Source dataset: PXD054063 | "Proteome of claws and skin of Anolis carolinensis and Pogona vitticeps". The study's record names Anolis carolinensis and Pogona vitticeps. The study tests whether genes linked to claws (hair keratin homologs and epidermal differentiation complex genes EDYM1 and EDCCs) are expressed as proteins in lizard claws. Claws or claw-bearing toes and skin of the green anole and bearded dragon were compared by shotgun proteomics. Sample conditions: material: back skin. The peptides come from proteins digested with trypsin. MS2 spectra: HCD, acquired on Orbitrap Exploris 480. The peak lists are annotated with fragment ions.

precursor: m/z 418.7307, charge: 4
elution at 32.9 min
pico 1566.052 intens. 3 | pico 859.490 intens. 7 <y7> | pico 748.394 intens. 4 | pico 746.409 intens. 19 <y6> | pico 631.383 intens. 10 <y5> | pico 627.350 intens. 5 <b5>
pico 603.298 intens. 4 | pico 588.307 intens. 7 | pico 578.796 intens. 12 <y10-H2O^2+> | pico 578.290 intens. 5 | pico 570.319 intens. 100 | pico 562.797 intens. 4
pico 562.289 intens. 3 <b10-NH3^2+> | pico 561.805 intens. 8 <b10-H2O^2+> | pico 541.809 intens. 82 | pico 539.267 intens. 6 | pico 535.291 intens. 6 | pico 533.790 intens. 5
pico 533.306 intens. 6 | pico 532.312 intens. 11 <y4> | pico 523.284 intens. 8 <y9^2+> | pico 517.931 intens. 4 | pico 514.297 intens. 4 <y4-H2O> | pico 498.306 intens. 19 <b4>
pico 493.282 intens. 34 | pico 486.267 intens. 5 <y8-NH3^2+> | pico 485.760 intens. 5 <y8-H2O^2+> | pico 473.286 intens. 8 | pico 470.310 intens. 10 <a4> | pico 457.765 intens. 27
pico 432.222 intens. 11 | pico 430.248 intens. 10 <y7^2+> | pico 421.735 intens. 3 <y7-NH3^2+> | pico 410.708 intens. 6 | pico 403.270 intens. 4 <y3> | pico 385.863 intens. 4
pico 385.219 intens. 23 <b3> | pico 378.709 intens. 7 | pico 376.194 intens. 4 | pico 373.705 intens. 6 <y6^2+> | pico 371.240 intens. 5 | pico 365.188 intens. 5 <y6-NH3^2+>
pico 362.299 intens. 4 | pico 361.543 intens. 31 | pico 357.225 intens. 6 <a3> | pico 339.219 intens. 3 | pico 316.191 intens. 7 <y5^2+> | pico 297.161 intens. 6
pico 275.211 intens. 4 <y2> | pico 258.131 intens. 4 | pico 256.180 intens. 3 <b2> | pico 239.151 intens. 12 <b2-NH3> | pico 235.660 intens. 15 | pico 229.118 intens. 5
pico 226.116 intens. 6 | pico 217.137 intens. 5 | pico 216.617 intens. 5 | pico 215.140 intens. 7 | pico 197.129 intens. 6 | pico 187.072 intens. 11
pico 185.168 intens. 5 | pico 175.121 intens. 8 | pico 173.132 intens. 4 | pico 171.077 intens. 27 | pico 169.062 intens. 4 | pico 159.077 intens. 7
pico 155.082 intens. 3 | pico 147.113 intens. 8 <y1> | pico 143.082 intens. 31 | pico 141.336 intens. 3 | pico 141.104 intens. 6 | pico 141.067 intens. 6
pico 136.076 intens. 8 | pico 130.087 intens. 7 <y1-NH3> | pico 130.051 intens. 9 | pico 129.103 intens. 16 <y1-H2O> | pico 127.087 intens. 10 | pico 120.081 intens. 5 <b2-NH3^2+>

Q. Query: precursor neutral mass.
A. 1670.894 Da; that is (m/z − 1.00728) times 4.

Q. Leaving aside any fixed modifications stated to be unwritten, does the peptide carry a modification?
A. Negative.

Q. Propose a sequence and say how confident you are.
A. VRELEGELDVEQKK [99%]

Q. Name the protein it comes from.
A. Myosin heavy chain 7B (myh7b, G1KH46, Anolis carolinensis), residues 1829 to 1842 (shared; other genes: 1).

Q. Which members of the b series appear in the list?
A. b2, b3, b4 and b5.

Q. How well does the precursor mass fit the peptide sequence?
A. With a calculated m/z of 418.7283, the error comes to +5.8 ppm.

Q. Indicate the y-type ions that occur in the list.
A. y1, y2, y3, y4, y5, y6, y7 and y9.